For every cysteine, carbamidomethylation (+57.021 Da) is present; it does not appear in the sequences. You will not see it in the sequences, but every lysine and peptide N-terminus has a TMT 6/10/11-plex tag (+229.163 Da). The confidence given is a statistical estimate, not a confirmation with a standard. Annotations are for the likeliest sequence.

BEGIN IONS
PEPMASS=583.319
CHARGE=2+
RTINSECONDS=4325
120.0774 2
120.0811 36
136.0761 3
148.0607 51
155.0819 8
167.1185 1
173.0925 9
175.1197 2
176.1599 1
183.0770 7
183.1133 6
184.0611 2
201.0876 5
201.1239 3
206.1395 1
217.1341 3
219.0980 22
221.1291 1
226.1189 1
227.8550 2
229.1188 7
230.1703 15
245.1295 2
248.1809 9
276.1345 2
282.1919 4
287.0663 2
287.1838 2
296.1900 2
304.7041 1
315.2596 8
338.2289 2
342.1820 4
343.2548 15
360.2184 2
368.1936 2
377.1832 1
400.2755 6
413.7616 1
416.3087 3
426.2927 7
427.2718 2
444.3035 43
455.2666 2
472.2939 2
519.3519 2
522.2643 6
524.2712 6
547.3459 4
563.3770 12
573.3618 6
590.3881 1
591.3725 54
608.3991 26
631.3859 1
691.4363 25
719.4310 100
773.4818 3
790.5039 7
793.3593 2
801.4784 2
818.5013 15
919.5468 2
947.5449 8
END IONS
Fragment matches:
* 120.0811 = F immonium
* 148.0607 = y1
* 201.0876 = y2-H2O
* 201.1239 = internal VE-CO
* 219.0980 = y2
* 229.1188 = internal VE
* 230.1703 = intact tag
* 276.1345 = internal FQ
* 315.2596 = a1
* 343.2548 = b1
* 377.1832 = internal TFQ
* 416.3087 = a2
* 426.2927 = b2-H2O
* 444.3035 = b2
* 563.3770 = a3
* 573.3618 = b3-H2O
* 591.3725 = b3
* 691.4363 = a4
* 719.4310 = b4
* 790.5039 = a5
* 801.4784 = b5-NH3
* 818.5013 = b5
* 919.5468 = a6
* 947.5449 = b6
Proposed peptide: LTFQVEAE [high, 99%]
Modified residues: only the fixed ones
Chemical formula: C50[13C]4H85N10[15N]O17
Monoisotopic mass: 1164.6229 Da
Precursor neutral mass: 1164.623 Da
Stretches of unproven order: none

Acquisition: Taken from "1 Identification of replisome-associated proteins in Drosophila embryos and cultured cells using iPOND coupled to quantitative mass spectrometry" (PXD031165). Organism(s): Drosophila melanogaster. Recorded for this sample: extract: iPOND streptavidin pull-down of EdU-labelled nascent chromatin; multiplexed conditions: EdU pulse and thymidine chase replicates. The proteins had been digested by trypsin. The peptide ions were fragmented by HCD.